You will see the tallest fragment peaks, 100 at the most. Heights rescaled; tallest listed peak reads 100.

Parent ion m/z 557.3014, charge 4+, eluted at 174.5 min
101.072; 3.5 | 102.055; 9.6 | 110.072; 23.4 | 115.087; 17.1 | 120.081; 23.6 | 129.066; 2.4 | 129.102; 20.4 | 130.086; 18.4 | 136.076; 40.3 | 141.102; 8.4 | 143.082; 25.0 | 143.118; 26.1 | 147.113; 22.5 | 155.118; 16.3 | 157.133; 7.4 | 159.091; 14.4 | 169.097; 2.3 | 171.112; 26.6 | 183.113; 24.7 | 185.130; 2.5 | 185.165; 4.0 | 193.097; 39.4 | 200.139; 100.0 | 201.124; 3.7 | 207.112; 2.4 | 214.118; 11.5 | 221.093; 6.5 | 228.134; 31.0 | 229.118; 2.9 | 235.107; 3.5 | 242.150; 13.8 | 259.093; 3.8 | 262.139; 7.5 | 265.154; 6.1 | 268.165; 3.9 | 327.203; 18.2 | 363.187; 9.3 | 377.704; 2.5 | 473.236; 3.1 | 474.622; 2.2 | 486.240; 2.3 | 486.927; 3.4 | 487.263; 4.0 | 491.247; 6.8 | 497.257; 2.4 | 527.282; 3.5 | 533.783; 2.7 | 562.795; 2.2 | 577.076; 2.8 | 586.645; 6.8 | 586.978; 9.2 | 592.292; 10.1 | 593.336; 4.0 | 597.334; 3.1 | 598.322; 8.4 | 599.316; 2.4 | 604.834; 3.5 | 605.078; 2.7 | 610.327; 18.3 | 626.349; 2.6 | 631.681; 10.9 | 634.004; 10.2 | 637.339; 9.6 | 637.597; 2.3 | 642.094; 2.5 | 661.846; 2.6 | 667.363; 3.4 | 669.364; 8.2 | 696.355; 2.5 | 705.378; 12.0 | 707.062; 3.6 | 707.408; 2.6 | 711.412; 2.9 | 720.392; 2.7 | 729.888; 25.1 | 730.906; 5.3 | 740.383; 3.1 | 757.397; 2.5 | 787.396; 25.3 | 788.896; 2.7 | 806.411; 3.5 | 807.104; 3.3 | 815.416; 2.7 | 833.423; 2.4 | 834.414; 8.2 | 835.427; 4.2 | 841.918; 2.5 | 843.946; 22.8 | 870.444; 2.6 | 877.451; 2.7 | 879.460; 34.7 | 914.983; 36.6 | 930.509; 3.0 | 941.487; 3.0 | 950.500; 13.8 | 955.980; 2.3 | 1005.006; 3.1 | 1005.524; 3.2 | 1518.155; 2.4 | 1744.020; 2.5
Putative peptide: NLVAAAIDARIFHELTQTDK - 0.99
Modifications: none; Formula: C98H160N28O31; Calculated monoisotopic mass: 2225.1804 Da; Share of listed intensity explained: 68%; From protein: C-1-tetrahydrofolate synthase, cytoplasmic (MTHFD1, P11586); Taxon: Homo sapiens; Stretches of unproven order: N1-L2, A9-F12
Matched peaks: imm Q (101.072), imm E (102.055), imm H (110.072), int. AA-CO (115.087), imm F (120.081), y1-H2O+ (129.102), y1-NH3+ (130.086), int. AA (143.082), int. VA-CO (143.118), y1+ (147.113), int. AI-CO (157.133), int. VA (171.112), int. AI (185.130), a2+ (200.139), int. ID-CO (201.124), int. AAA (214.118), b2+ (228.134), int. ID (229.118), int. VAA (242.150), y2+ (262.139), b3+ (327.203), y3+ (363.187), y4-H2O+ (473.236), y8++ (486.240), y12+++ (486.927), y12+++ 13C (487.263), y4+ (491.247), y15+++ (586.645), y15+++ 13C (586.978), y5+ (592.292), y16+++ (610.327), y17+++ (634.004), y6+ (705.378), y12++ (729.888), y13++ (787.396), y7+ (834.414), y14-NH3++ (835.427), y14++ (843.946), y15-H2O++ (870.444), y15++ (879.460), y16++ (914.983), y17-H2O++ (941.487), y17++ (950.500)

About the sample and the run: Taxonomy: Homo sapiens. The sample: method: Q Exactive, LC-MS/MS. Frag. method: HCD.